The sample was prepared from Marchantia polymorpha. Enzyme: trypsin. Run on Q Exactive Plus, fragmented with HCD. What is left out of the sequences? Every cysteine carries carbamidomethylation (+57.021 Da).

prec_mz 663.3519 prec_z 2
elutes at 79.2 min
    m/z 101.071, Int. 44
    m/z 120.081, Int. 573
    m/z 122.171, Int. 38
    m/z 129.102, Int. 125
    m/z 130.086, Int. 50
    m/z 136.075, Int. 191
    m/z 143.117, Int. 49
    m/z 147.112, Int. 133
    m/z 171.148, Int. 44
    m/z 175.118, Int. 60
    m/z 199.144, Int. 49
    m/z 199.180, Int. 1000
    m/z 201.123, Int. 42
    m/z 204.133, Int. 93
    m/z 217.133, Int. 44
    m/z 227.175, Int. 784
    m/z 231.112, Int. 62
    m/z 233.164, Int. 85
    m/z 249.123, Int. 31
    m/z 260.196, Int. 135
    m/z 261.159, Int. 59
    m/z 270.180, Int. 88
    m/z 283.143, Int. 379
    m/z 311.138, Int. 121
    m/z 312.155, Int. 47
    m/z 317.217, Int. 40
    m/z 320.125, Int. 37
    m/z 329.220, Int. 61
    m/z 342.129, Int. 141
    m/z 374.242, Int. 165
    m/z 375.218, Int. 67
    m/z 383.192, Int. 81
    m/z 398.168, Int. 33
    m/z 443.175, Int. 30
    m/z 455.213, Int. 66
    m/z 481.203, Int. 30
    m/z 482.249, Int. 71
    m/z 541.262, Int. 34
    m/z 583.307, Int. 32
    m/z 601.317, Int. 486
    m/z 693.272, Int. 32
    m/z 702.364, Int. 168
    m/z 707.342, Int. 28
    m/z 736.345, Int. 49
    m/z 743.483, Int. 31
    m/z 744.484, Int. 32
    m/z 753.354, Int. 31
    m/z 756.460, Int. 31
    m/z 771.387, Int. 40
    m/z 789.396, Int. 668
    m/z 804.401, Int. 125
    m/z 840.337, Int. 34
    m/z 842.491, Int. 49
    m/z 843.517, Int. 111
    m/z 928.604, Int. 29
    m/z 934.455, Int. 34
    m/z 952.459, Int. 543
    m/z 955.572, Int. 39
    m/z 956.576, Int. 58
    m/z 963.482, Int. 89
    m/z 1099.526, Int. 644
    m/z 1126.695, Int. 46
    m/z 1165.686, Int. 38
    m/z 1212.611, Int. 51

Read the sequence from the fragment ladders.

For precursor m/z 663.3519 and charge 2+: neutral mass 1324.689 Da.

y series from the C-terminal end, starting value H2O + H+ (19.018):
y1 147.112: +128.094 = K
y2 260.196: +113.084 = L/I
y ion 601.317: +341.121 = a gap, not read here
y ion 702.364: +101.047 = T
y ion 789.396: +87.032 = S
y ion 952.459: +163.063 = Y
y ion 1099.526: +147.067 = F
y ion 1212.611: +113.085 = L/I
Step from the final y ion to the whole peptide (MH+): 113.09 = L/I

Take a proton (1.007) as the start and read the b series from the N-terminus:
b2 227.175: +226.168 = a gap consistent with L/I + L/I
b3 374.242: +147.067 = F

Reading, N- to C-terminus: LLFYST(341.121 Da)LK (unresolved stretches are given as masses). Any L could be I.

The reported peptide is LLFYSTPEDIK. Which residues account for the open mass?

341.121: PED, 341.122 by calculation
Peptide mass: 1324.691 Da (calculated).

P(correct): 99%
Peak assignments: 147.11 y1; 260.20 y2; 601.32 y5; 702.36 y6; 789.40 y7; 952.46 y8; 1099.53 y9; 1212.61 y10; 227.18 b2; 374.24 b3; 129.10 y1-H2O; 130.09 y1-NH3; 583.31 y5-H2O; 771.39 y7-H2O; 934.46 y8-H2O; 541.26 y9-H2O^2; 199.18 a2; 233.16 internal LF-CO; 261.16 internal LF; 283.14 internal FY-CO; 311.14 internal FY; 342.13 internal PED; 398.17 internal FYS; 443.18 internal TPED; 455.21 internal PEDI; 120.08 F immonium; 136.08 Y immonium